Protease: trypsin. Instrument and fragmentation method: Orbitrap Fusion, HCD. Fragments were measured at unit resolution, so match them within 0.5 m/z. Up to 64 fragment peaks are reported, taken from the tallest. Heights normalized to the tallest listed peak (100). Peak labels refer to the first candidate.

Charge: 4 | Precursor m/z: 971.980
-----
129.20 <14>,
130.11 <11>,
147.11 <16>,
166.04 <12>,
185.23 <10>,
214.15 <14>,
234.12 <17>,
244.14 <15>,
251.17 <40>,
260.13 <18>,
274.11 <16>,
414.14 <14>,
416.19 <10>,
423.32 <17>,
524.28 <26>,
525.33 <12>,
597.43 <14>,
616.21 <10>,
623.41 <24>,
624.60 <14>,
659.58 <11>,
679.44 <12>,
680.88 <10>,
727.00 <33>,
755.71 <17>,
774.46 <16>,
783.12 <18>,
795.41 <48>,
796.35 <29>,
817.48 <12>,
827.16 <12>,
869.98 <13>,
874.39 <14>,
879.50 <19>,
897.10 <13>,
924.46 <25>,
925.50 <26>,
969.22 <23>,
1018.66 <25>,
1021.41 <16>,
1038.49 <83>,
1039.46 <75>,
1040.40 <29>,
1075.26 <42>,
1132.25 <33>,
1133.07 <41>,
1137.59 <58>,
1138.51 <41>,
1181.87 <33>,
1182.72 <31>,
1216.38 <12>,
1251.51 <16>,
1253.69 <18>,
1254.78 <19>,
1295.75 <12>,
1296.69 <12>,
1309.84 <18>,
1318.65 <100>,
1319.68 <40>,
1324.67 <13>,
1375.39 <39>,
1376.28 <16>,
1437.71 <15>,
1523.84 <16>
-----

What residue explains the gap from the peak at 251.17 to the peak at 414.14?
The peaks are 162.97 apart, matching tyrosine (Y) with residue mass 163.06.

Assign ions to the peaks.
y1 +K (147.11), y2 +I (260.13), y3 +Y (423.32), y4 +T (524.28), y5 +V (623.41), y7 +GD (795.41), y8 +E (924.46), y9 +N (1038.49), y10 +V (1137.59), y14 (1523.84), y17++ +LNV (925.50), b2 +IH (251.17), b3 +Y (414.14), b10++ (597.43), b11 +M (1324.67), b12++ +Q (727.00), b16++ (969.22), b17++ +V (1018.66), b17+++ (679.44), b18++ +L (1075.26), b19++ +N (1132.25), b20++ +V (1181.87), b22++ +SG (1253.69), y9-NH3 (1021.41), y21+++ or b13-H2O++ (774.46), y4 M+1 (525.33), y7 M+1 (796.35), y10 M+1 (1138.51)

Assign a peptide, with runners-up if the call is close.
IHYNKDGSYDMQIQDKVLNVSGELVNEGDVTYIK
Confidence: 99%
Could also be: none